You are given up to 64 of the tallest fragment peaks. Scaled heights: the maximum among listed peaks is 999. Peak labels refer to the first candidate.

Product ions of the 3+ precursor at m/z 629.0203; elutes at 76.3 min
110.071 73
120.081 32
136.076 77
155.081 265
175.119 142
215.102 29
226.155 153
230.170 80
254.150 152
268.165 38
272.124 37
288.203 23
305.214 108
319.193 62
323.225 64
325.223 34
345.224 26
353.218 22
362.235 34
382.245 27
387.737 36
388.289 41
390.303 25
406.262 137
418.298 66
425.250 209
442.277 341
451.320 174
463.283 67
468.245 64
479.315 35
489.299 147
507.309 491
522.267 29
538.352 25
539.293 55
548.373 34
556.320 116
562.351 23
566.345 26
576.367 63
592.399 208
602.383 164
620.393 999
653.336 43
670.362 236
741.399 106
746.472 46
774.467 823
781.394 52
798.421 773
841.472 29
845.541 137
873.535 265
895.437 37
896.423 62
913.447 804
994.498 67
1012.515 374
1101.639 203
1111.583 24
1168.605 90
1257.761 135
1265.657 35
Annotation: 155.08 int. PG, 175.12 y1, 215.10 int. VD, 254.15 int. PGV, 268.17 int. LPG, 272.12 int. VDG, 288.20 y2, 305.21 intact tag, 345.22 y3, 353.22 int. PGVV, 406.26 b1, 425.25 y4-NH3, 442.28 y4, 468.25 int. PGVVD, 479.32 a2, 489.30 b2-H2O, 507.31 b2, 539.29 y5-NH3, 556.32 y5, 592.40 a3, 602.38 b3-H2O, 620.39 b3, 653.34 y6-NH3, 670.36 y6, 741.40 y7, 746.47 a5, 774.47 b5, 781.39 y8-NH3, 798.42 y8, 845.54 a6, 873.54 b6, 895.44 y9-H2O, 896.42 y9-NH3, 913.45 y9, 994.50 y10-H2O, 1012.52 y10, 1111.58 y11, 1168.61 y12, 1265.66 y13
Top hit: (tmtpro)-TTLPGVVDGANNPGIR
Chance of being right: 99%
Bond coverage: 15 of 15; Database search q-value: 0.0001; Protein match: Acid sphingomyelinase-like phosphodiesterase 3b (Smpdl3b, P58242); Location: 308-323; Measured neutral mass: 1884.039 Da; Residues the ladder does not order: none

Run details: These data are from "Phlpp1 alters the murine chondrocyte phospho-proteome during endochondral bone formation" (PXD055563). This one is from Mus musculus. Sample details: material: chondrocytes; extract: total protein (unenriched); fraction: 04. The enzyme used for digestion was trypsin. MS/MS acquired on Orbitrap Fusion Lumos.